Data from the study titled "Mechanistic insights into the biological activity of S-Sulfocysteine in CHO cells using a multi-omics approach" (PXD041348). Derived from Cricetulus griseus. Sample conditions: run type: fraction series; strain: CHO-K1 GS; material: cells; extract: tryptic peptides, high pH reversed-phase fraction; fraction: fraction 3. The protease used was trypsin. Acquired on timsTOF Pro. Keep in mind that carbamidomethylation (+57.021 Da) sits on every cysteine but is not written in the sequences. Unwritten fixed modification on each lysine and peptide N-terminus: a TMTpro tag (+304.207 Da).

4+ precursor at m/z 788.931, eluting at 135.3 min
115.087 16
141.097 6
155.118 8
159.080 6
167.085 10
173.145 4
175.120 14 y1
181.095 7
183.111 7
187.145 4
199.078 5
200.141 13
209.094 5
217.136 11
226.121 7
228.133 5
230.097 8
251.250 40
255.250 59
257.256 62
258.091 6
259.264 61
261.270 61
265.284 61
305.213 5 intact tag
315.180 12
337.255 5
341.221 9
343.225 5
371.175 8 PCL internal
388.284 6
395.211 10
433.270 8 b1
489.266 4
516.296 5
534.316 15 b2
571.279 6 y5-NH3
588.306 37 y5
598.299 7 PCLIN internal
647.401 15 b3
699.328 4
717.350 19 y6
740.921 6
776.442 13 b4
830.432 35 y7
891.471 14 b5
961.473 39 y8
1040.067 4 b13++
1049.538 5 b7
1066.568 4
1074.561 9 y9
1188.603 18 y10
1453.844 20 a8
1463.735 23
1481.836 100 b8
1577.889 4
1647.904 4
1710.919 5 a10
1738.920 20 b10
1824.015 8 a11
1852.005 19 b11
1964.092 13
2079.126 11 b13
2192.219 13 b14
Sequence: QTLEDASKPCLINIMIEPQSTR 99%
PTMs: only the fixed ones
Cleavages seen: 16 of 21
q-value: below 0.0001
Observed mass: 3151.695 Da